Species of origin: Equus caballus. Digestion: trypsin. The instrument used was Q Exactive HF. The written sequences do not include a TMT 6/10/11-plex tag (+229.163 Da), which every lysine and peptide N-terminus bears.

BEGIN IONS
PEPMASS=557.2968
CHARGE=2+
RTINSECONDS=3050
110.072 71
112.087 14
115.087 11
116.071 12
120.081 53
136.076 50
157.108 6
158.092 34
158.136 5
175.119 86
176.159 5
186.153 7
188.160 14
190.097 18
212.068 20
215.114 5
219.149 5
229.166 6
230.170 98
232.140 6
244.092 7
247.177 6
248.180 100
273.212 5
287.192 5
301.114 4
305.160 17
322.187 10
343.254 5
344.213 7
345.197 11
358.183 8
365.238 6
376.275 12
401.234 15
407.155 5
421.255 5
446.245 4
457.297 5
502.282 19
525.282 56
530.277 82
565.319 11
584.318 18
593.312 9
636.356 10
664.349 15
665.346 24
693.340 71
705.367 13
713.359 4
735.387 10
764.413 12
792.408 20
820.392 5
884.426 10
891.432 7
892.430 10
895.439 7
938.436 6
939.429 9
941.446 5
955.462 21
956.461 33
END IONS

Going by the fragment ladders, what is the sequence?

The neutral mass is 1112.579 Da for the 2+ precursor at m/z 557.2968.

y series read C-terminus first; origin at water plus a proton (19.018):
y1 175.119: +156.101 = R
y2 322.187: +147.068 = F
y3 421.255: +99.068 = V
y4 584.318: +163.063 = Y
y5 713.359: +129.041 = E
From the last y ion to the whole peptide (MH+): 400.23 = perhaps G + N, after taking off the terminal +229.16 (order unknown)

Here is the b series, read from the N-terminus and starting from a proton (1.007):
b1 287.192: +286.185 = G with the terminal +229.16
b2 401.234: +114.042 = N
b3 530.277: +129.043 = E
b4 693.340: +163.063 = Y
b5 792.408: +99.068 = V
From the last b ion to the whole peptide (MH+, less water): 303.17 = perhaps F + R (order unknown)

The peptide GNEYVFR is the match, with a theoretical mass of 1112.582 Da.

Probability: 0.99
Identified fragments: 112.087 (Imm-R-NH3), 120.081 (Imm-F), 136.076 (Imm-Y), 157.108 (y1-H2O), 158.092 (y1-NH3), 175.119 (y1), 230.170 (whole tag), 287.192 (b1), 305.160 (y2-NH3), 322.187 (y2), 401.234 (b2), 407.155 (int NEY), 421.255 (y3), 502.282 (a3), 530.277 (b3), 584.318 (y4), 665.346 (a4), 693.340 (b4), 713.359 (y5), 764.413 (a5), 792.408 (b5)